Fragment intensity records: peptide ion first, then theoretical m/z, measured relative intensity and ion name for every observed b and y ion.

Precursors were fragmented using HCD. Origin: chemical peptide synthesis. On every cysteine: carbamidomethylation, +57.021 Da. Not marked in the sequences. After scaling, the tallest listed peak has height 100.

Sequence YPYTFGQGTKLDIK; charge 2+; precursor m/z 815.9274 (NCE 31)
147.113	37	y1
260.197	100	y2
261.123	77	b2
375.224	21	y3
424.187	24	b3
480.280	3	y9++
488.308	13	y4
525.234	20	b4
553.814	7	y10++
604.338	12	y11++
616.403	11	y5
628.819	3	b11++
672.303	6	b5
685.869	22	y12++
686.333	36	b12++
717.451	3	y6
734.396	97	y13++
742.875	5	b13++
774.472	27	y7
857.383	7	b7
902.531	7	y8
914.404	3	b8
959.552	64	y9
1015.452	6	b9
1106.620	58	y10
1143.547	8	b10
1207.668	60	y11
1256.631	8	b11
1370.731	45	y12
1371.658	58	b12
1467.784	6	y13
1484.742	8	b13

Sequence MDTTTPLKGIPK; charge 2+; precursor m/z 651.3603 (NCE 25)
147.113	4	y1
244.166	100	y2
247.075	16	b2
348.122	12	b3
376.755	1	y7++
414.271	8	y4
427.279	3	y8++
449.170	5	b4
477.803	6	y9++
528.327	69	y10++
542.366	4	y5
550.218	8	b5
585.840	22	y11++
752.503	79	y7
760.355	2	b7
853.551	24	y8
888.450	2	b8
945.471	6	b9
954.598	19	y9
1055.646	13	y10
1058.555	98	b10
1170.673	8	y11

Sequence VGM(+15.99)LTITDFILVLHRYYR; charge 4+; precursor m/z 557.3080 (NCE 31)
157.097	4	b2
175.119	4	y1
304.133	10	b3
454.248	7	y6++
503.783	23	y7++
518.264	8	b5
560.325	100	y8++
616.867	52	y9++
631.348	5	b6
690.401	40	y10++
747.914	46	y11++
798.438	47	y12++
847.423	11	b8
854.980	10	y13++
905.504	6	y14++
962.046	9	y15++
994.491	5	b9

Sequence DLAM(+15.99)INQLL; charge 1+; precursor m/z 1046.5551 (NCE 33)
132.102	2	y1
229.118	15	b2
245.186	1	y2
300.155	69	b3
373.245	2	y3
447.191	100	b4
487.287	2	y4
560.275	20	b5
600.372	1	y5
674.318	8	b6
747.407	1	y6
802.376	13	b7
915.460	3	b8

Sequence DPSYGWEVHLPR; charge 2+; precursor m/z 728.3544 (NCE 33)
175.119	7	y1
213.087	18	b2
272.172	50	y2
300.119	31	b3
385.256	23	y3
463.182	3	b4
468.756	5	y7++
497.267	8	y8++
520.204	10	b5
522.315	29	y4
536.230	2	b9++
578.799	17	y9++
621.383	30	y5
622.315	6	y10++
670.841	32	y11++
706.283	4	b6
750.426	37	y6
835.326	5	b7
934.394	4	b8
936.505	27	y7
993.526	100	y8
1071.453	5	b9
1156.590	36	y9
1184.537	4	b10
1243.622	26	y10

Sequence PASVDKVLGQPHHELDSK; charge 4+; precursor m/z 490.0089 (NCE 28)
147.113	10	y1
169.097	24	b2
234.145	100	y2
256.129	6	b3
299.663	4	b6++
349.198	17	b7++
355.198	6	b4
364.682	14	y6++
405.740	10	b8++
410.559	2	b12+++
420.883	2	y11+++
433.212	3	y7++
453.905	5	y12+++
456.246	2	b13+++
462.256	4	y4
470.225	23	b5
481.738	25	y8++
496.604	6	y13+++
498.280	3	b10++
499.260	9	b14+++
534.946	3	y14+++
536.955	4	b15+++
567.969	4	y15+++
574.278	48	y10++
575.297	96	b16+++
591.298	16	y5
596.979	41	y16+++
598.320	21	b6
604.308	7	b17+++
615.336	9	b12++
620.659	47	y17+++
630.820	82	y11++
680.354	19	y12++
697.388	3	b7
728.357	8	y6
744.402	2	y13++
801.915	3	y14++
810.472	3	b8
865.416	2	y7
962.469	8	y8

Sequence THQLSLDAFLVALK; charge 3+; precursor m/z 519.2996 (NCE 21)
147.113	9	y1
215.655	1	y4++
239.114	5	b2
240.632	1	b4++
260.197	8	y2
272.197	8	y5++
284.148	10	b5++
331.234	21	y3
340.690	7	b6++
345.731	30	y6++
367.172	4	b3
381.250	18	y7++
398.203	42	b7++
430.302	64	y4
433.722	38	b8++
438.763	12	y8++
480.257	16	b4
495.305	7	y9++
507.256	18	b9++
538.821	1	y10++
543.386	100	y5
563.798	16	b10++
567.289	39	b5
613.332	10	b11++
648.851	6	b12++
680.373	18	b6
690.455	88	y6
705.393	1	b13++
761.492	40	y7
795.400	39	b7
866.437	45	b8
876.519	46	y8
989.603	6	y9
1013.505	17	b9
1076.635	1	y10
1126.589	3	b10